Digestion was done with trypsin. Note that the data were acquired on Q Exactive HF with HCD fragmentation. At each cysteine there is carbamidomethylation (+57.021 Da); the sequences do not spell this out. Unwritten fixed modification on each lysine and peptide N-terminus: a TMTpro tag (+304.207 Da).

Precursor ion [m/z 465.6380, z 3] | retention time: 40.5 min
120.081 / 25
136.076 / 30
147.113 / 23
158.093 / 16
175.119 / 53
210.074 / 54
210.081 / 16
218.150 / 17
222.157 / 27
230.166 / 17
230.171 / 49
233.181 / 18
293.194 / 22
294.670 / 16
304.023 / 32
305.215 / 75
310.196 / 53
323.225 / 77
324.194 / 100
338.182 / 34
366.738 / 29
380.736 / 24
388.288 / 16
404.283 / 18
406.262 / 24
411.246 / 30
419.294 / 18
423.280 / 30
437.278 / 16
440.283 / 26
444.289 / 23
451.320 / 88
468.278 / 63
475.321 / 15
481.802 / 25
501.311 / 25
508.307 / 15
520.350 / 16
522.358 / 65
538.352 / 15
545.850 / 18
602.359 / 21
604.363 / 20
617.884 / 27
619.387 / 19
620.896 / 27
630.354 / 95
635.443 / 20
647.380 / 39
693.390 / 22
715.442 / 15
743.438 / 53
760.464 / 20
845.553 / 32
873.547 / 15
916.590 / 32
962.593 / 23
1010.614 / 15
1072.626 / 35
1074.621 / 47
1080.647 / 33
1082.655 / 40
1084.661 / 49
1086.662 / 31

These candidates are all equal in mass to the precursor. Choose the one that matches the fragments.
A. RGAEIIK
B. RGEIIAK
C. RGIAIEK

B.

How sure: high
Assignments: {"451.320": "y1", "522.358": "y2", "635.443": "y3", "293.194": "y5+++", "647.380": "b3", "324.194": "b3++", "760.464": "b4", "380.736": "b4++", "873.547": "b5", "437.278": "b5++", "501.311": "b2-NH3", "630.354": "b3-NH3", "743.438": "b4-NH3", "619.387": "a3", "845.553": "a5", "305.215": "whole tag"}